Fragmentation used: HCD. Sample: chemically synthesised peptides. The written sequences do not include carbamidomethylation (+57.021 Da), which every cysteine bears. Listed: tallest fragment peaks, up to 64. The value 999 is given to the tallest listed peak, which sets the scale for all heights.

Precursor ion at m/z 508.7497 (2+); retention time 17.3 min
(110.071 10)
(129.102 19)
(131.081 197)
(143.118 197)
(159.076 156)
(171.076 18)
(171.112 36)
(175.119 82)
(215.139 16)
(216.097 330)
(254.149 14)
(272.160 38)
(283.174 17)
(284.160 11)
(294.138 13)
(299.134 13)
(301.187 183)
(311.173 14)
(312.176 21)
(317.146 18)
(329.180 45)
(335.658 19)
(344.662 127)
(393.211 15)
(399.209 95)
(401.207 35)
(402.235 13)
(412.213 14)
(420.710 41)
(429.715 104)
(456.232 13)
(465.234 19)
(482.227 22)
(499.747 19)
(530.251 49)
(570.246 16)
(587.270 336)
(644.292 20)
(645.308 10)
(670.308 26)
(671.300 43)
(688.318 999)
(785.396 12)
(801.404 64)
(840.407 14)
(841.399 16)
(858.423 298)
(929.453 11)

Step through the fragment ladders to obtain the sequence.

With a charge of 2+, the precursor at m/z 508.7497 amounts to 1015.485 Da as a neutral molecule.

y series (read from the C-terminus; start 19.018, water plus a proton):
y1 175.119: +156.101 = R
y2 312.176: +137.057 = H
y3 399.209: +87.033 = S
y4 530.251: +131.042 = M
y5 587.270: +57.019 = G
y6 688.318: +101.048 = T
y7 801.404: +113.086 = L/I
y8 858.423: +57.019 = G
y9 929.453: +71.030 = A
Going from the last y ion to the whole peptide (MH+): 87.04 = S

Beginning at a proton (1.007), read the b ions from the N-terminus:
b2 159.076: +158.069 = tentatively A + S, or G + T, order unknown
b3 216.097: +57.021 = G
b4 329.180: +113.083 = L/I

The peptide SAGITGMSHR is the match, with a theoretical mass of 1015.487 Da. These steps cannot tell L from I.

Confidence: 0.99
Assignments: 110.071: Imm-H, 131.081: a2, 143.118: internal GI-CO, 159.076: b2, 171.112: internal GI, 175.119: y1, 215.139: internal IT, 216.097: b3, 254.149: internal GIT-H2O, 272.160: internal GIT, 294.138: y5 2+, 301.187: a4, 311.173: b4-H2O, 312.176: y2, 329.180: b4, 335.658: y6-H2O 2+, 344.662: y6 2+, 399.209: y3, 401.207: y7 2+, 412.213: b5-H2O, 420.710: y8-H2O 2+, 429.715: y8 2+, 456.232: y9-H2O 2+, 465.234: y9 2+, 499.747: p-H2O 2+, 530.251: y4, 570.246: y5-NH3, 587.270: y5, 670.308: y6-H2O, 688.318: y6, 801.404: y7, 840.407: y8-H2O, 841.399: y8-NH3, 858.423: y8, 929.453: y9